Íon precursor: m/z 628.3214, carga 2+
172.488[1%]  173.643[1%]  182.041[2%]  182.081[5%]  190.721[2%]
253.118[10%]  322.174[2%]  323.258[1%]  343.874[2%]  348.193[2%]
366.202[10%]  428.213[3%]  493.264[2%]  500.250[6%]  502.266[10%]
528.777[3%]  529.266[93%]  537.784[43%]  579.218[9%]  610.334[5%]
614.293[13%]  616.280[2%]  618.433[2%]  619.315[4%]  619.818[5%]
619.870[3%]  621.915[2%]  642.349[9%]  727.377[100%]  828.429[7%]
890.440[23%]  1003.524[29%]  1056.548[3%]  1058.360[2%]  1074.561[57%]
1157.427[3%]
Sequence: EAVQWLYLAY
Certainty: almost certain
Modifications: none; Calculated mass: 1254.6285 Da; Precursor mass error: -0.2 ppm; Cleavages seen: 6 of 9; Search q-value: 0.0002; Source protein: Formate acetyltransferase (pflB, Q99WZ7); Residues: 249-258; Organism: Staphylococcus aureus; Measured neutral mass: 1254.628 Da; Cleavage: one end was not made by the enzyme; Stretches of unproven order: E1-Q4
Assignments: 182.081 = y1, 253.118 = y2, 348.193 = y3-H2O, 366.202 = y3, 428.213 = b4, 529.266 = y4, 614.293 = b5, 619.315 = precursor-H2O²⁺, 619.818 = precursor-H2O²⁺ iso1, 642.349 = y5, 727.377 = b6, 828.429 = y6, 890.440 = b7, 1003.524 = b8, 1056.548 = b9-H2O, 1074.561 = b9

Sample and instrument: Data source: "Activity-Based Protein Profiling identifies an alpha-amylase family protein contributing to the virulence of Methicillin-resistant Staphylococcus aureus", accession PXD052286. Derived from Staphylococcus aureus. Sample conditions: strain: USA300 JE2; material: cells; medium: tryptic soy agar with 100 mM MgCl2; time: 24 h growth; extract: streptavidin enrichment of probe-labelled proteins. Digestion enzyme: trypsin. These are CID spectra acquired on LTQ Orbitrap.